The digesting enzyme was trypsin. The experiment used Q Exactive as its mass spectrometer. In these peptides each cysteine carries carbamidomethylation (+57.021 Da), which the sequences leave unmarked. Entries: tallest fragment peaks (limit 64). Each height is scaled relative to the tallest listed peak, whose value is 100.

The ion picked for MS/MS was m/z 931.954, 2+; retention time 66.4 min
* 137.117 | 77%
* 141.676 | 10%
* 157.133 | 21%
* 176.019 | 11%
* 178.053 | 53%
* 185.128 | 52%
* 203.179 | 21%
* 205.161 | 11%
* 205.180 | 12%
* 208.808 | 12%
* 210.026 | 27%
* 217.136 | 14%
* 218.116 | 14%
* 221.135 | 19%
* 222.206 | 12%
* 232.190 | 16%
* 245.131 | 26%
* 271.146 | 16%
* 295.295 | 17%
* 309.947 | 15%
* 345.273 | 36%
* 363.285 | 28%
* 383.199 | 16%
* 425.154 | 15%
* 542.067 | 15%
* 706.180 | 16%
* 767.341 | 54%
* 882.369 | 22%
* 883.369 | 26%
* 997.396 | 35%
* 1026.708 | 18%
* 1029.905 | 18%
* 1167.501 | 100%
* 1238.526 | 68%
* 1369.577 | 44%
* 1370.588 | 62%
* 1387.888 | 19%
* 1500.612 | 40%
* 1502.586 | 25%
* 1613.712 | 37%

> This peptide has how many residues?
The peptide has 16 residues.

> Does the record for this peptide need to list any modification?
Yes, modified as follows: a heavy SILAC label on K1 and a heavy SILAC label on R16.

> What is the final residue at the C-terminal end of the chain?
R, that is, arginine.

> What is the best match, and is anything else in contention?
{"K[+8.0142]LLMMAGIDDCYTSAR[+10.0083]": "confident"}

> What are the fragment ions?
185.128 = y1, 217.136 = internal LM-CO, 222.206 = a2, 232.190 = b2-H2O, 245.131 = internal LM, 345.273 = b3-H2O, 363.285 = b3, 425.154 = internal CYT, 767.341 = y6, 882.369 = y7, 997.396 = y8, 1167.501 = y10, 1369.577 = y12, 1370.588 = y12 isotope, 1500.612 = y13, 1613.712 = y14

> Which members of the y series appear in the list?
y1, y6, y7, y8, y10, y12, y13 and y14.